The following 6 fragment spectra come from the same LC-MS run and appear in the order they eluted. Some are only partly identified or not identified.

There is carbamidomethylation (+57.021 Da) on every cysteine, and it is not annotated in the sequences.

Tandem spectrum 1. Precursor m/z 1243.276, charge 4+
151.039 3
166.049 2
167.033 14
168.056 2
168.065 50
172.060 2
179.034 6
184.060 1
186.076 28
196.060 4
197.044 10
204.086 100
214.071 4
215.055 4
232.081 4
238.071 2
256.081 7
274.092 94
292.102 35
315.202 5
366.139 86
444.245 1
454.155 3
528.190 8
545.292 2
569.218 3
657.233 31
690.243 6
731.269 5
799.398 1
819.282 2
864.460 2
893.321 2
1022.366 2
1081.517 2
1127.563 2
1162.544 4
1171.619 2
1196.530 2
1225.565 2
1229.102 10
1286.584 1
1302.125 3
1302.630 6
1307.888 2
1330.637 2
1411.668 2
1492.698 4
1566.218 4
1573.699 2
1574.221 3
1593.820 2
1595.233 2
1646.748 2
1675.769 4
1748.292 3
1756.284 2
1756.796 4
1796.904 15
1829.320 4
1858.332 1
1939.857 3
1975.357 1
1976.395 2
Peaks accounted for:
m/z 204.086: HexNAc oxonium
m/z 274.092: NeuAc-H2O oxonium
m/z 366.139: HexHexNAc oxonium
m/z 168.065: HexNAc-2H2O oxonium
m/z 292.102: NeuAc oxonium
m/z 657.233: HexHexNAcNeuAc oxonium
m/z 186.076: HexNAc-H2O oxonium
m/z 1229.102: Y1^2
m/z 528.190: Hex2HexNAc oxonium
m/z 1302.630: Y1+Fuc^2 isotope
m/z 315.202: y3
m/z 1492.698: Y4^2
m/z 1302.125: Y1+Fuc^2
m/z 1127.563: Y0^2
m/z 545.292: y5
m/z 1330.637: Y2^2
m/z 1411.668: Y3^2
m/z 799.398: b8
m/z 1286.584: b13
m/z 444.245: y4
Match: ADGTVNQIEGEATPVN[Glycan:HexNAc5Hex6Fuc1NeuAc2]LTEPAK
Reliability: 0.90
Calculated mass: 4969.0750 Da
Backbone bonds with an ion: 5 of 21
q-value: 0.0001
Measured neutral mass: 4969.075 Da

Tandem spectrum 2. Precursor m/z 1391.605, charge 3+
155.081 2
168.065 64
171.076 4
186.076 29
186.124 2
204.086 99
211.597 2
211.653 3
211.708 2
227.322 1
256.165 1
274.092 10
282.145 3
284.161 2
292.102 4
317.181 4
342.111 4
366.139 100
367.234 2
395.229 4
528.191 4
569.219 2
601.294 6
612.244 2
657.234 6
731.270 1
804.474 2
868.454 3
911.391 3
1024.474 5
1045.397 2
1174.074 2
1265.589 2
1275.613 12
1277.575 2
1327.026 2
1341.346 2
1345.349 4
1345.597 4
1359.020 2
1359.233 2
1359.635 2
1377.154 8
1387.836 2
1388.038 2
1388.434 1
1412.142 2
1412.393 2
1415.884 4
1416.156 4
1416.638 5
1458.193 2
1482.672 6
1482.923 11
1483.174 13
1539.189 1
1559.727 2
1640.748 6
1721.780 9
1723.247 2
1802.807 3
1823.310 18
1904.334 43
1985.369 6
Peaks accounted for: no ion series assigned
Match: unknown
Measured neutral mass: 4171.793 Da

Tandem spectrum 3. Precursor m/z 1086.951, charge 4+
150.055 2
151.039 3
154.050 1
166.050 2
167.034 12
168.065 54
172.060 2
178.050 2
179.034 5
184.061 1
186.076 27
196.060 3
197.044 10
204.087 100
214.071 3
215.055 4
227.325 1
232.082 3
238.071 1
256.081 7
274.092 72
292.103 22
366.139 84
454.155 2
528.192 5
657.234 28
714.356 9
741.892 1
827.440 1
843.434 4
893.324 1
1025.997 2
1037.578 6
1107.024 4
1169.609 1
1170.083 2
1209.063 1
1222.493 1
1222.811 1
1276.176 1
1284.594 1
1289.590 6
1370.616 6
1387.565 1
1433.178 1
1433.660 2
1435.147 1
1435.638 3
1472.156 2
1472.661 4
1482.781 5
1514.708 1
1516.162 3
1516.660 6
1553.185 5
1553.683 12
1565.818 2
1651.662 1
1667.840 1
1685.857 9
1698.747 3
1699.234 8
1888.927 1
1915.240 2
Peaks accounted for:
m/z 204.087: HexNAc oxonium
m/z 366.139: HexHexNAc oxonium
m/z 274.092: NeuAc-H2O oxonium
m/z 168.065: HexNAc-2H2O oxonium
m/z 657.234: HexHexNAcNeuAc oxonium
m/z 186.076: HexNAc-H2O oxonium
m/z 292.103: NeuAc oxonium
m/z 1685.857: Y1
m/z 714.356: y6
m/z 1037.578: y9
m/z 528.192: Hex2HexNAc oxonium
m/z 1482.781: Y0
m/z 1107.024: Y4^2
m/z 843.434: Y1^2
m/z 1025.997: Y3^2
m/z 1888.927: Y2
m/z 827.440: y7
m/z 741.892: Y0^2
Match: N[Glycan:HexNAc5Hex6NeuAc3]LSMPLLPADFHK via the M+1 peak
Reliability: 0.90
Calculated mass: 4342.7701 Da
Backbone bonds with an ion: 3 of 12
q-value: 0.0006
Measured neutral mass: 4343.775 Da (M+1 peak)

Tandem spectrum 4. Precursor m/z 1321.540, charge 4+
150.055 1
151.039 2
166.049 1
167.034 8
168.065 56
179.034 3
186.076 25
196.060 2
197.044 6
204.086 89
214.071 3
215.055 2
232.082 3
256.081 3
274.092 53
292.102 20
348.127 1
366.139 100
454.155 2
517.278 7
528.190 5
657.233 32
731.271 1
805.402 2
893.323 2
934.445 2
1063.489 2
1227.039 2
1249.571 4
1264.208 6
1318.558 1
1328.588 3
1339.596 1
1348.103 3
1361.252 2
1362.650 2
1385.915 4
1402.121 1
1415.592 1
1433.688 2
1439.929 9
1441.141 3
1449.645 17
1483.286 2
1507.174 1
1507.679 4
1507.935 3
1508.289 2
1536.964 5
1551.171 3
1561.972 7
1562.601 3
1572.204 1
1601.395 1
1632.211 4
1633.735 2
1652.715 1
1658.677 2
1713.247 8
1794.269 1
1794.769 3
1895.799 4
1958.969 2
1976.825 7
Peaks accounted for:
m/z 366.139: HexHexNAc oxonium
m/z 204.086: HexNAc oxonium
m/z 168.065: HexNAc-2H2O oxonium
m/z 186.076: HexNAc-H2O oxonium
m/z 1449.645: Y1^2
m/z 1713.247: Y4^2
m/z 517.278: y4
m/z 528.190: Hex2HexNAc oxonium
m/z 1632.211: Y3^2
m/z 1249.571: y9
m/z 1794.769: Y5^2 isotope
m/z 1551.171: Y2^2
m/z 1348.103: Y0^2
m/z 1063.489: y8
m/z 1362.650: y10
m/z 805.402: y6
m/z 1433.688: y11
m/z 934.445: y7
m/z 1227.039: y20^2
m/z 1794.269: Y5^2
Match: ELPGVCNETMMALWEECKPCLK plus an N-glycan near 2588 Da; its composition is open
Reliability: 0.90
Measured neutral mass: 5282.131 Da

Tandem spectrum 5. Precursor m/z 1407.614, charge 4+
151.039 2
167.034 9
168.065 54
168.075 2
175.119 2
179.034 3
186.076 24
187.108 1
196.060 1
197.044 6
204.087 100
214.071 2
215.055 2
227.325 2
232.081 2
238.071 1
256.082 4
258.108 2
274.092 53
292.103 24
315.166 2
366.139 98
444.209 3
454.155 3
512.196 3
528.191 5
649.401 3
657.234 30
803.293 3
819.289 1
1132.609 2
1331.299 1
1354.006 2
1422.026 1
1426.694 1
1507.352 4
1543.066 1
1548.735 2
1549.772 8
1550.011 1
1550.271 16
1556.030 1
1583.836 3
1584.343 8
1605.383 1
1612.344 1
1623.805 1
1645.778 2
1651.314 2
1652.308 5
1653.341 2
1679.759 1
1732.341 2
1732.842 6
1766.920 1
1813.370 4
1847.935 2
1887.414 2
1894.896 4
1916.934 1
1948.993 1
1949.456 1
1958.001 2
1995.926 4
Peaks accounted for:
m/z 204.087: HexNAc oxonium
m/z 366.139: HexHexNAc oxonium
m/z 168.065: HexNAc-2H2O oxonium
m/z 274.092: NeuAc-H2O oxonium
m/z 657.234: HexHexNAcNeuAc oxonium
m/z 186.076: HexNAc-H2O oxonium
m/z 292.103: NeuAc oxonium
m/z 1550.271: Y1^2 isotope
m/z 1549.772: Y1^2
m/z 1732.842: Y3^2 isotope
m/z 528.191: Hex2HexNAc oxonium
m/z 1813.370: Y4^2
m/z 649.401: y5
m/z 444.209: b4
m/z 1732.341: Y3^2
m/z 258.108: internal-QE
m/z 175.119: y1
m/z 1651.314: Y2^2
m/z 315.166: b3
m/z 187.108: b2
Match: SVQEIQATFFYFTPNKTEDTIFLR carrying about 2732 Da of N-glycan of unsettled composition
Reliability: 0.90
Measured neutral mass: 5626.427 Da

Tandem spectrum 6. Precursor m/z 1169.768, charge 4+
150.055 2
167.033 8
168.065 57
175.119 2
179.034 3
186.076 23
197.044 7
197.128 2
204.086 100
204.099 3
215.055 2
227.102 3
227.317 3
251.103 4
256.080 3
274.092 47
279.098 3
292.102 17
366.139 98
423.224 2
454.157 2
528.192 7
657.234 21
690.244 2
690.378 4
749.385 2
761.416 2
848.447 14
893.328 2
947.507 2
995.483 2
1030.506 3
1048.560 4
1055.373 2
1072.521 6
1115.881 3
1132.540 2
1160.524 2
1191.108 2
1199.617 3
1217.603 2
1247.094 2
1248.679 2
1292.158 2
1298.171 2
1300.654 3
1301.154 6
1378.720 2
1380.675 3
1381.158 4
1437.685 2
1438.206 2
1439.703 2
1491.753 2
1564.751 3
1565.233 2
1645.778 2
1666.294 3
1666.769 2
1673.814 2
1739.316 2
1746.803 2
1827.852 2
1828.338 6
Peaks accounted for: no ion series assigned
Match: unidentified
Measured neutral mass: 4675.043 Da

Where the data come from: Proteins were subjected to digestion with trypsin. Method used for fragmentation: HCD.